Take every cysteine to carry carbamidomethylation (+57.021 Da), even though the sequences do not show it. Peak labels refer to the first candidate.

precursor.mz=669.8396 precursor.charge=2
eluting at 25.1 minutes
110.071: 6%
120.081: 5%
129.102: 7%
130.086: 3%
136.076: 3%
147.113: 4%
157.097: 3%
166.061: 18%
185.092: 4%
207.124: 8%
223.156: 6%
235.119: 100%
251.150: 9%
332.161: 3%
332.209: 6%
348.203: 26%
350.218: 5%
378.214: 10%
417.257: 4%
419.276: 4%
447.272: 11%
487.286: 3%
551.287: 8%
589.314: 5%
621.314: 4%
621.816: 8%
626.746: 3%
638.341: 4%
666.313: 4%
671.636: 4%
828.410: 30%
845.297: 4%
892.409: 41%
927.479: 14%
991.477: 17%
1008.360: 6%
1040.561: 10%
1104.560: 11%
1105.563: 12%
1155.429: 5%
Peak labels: 147.113 [y1] | 551.287 [y5] | 666.313 [y6] | 892.409 [y8] | 991.477 [y9] | 1104.560 [y10] | 621.314 [y11 2+] | 235.119 [b2] | 348.203 [b3] | 447.272 [b4] | 129.102 [y1-H2O] | 130.086 [y1-NH3] | 487.286 [y5-CH4SO] | 828.410 [y8-CH4SO] | 927.479 [y9-CH4SO] | 1040.561 [y10-CH4SO] | 589.314 [y11-CH4SO 2+] | 207.124 [a2] | 419.276 [a4] | 223.156 [int(HI-CO)] | 251.150 [int(HI)] | 350.218 [int(HIV)] | 110.071 [Imm-H] | 1105.563 [y10 13C]
Proposed peptide: PHIVPEDGM[Oxidation]SLK
Match confidence: high
Monoisotopic mass: 1337.6649 Da
Mass error: -0.2 ppm
Observed mass: 1337.665 Da

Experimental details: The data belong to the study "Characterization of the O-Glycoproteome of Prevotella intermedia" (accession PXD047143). Material from Prevotella intermedia ATCC 25611 = DSM 20706 was analysed. The protease here was trypsin. MS instrument: Orbitrap Fusion Lumos | fragmentation: HCD.